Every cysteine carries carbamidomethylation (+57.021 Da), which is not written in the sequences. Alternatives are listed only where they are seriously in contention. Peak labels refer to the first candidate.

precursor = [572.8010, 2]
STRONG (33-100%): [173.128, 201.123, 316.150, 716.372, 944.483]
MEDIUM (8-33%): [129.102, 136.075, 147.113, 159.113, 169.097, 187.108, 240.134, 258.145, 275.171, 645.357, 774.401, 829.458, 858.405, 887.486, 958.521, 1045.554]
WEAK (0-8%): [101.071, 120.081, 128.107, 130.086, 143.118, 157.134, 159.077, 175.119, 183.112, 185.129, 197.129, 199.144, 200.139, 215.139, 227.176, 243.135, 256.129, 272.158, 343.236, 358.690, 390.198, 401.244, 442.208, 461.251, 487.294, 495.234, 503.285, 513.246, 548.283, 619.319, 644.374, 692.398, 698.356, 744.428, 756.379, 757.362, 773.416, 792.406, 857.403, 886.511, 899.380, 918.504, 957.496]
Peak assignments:
y1 +K: 147.11
y3 +AG: 275.17
y4 +W: 461.25
y5 +S: 548.28
y6 +A: 619.32
y7 +P: 716.37
y7(2+): 358.69
y8 +I: 829.46
y9 +D: 944.48
b2 +TV: 201.12
b3 +D: 316.15
y1-H2O: 129.10
y1-NH3: 130.09
y2-NH3: 187.11
y3-NH3: 258.15
y7-H2O: 698.36
b2-H2O: 183.11
a2: 173.13
int AS: 159.08
int PA: 169.10
int PAS: 256.13
int PASW: 442.21
int PASWA: 513.25
Proposed sequence: TVDIPASWAGK [confident, 99%]
Modifications: none
Molecular formula: C52H81N13O16
Bonds covered: 8 of 10
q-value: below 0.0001

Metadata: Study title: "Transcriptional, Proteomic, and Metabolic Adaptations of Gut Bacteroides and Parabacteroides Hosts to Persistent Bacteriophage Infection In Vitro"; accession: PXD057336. Cleavage enzyme: trypsin. Tandem mass spectra were obtained on Orbitrap Exploris 480 by means of HCD fragmentation.